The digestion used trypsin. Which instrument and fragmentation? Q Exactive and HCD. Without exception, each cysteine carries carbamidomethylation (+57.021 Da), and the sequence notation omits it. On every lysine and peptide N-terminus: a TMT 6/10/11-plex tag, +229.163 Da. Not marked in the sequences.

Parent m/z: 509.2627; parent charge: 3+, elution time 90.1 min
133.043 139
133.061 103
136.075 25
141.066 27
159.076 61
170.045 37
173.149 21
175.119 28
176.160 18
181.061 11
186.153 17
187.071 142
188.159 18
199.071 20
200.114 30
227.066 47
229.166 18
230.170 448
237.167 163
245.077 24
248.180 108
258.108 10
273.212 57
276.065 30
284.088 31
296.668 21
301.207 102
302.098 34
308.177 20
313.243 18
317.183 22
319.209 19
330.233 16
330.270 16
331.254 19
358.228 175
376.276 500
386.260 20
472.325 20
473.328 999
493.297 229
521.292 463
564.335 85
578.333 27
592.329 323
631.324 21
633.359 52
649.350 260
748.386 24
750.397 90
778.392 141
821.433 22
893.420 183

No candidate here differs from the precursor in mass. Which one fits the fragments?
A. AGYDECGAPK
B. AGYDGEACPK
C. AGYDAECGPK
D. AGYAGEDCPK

The answer is AGYAGEDCPK, option D. Matched b and y ions: 6 for A, 9 for B, 6 for C and 13 for D.

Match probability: 99%
Assignments: 376.276 is y1, 473.328 is y2, 237.167 is y2 2+, 633.359 is y3, 317.183 is y3 2+, 748.386 is y4, 301.207 is b1, 358.228 is b2, 521.292 is b3, 592.329 is b4, 649.350 is b5, 778.392 is b6, 893.420 is b7, 273.212 is a1, 330.233 is a2, 493.297 is a3, 564.335 is a4, 750.397 is a6, 159.076 is int(GE-CO), 187.071 is int(GE), 227.066 is int(ED-H2O), 245.077 is int(ED), 258.108 is int(AGE), 276.065 is int(DC), 284.088 is int(GED-H2O), 302.098 is int(GED), 133.043 is C(cam) immonium, 136.075 is Y immonium, 230.170 is cleaved tag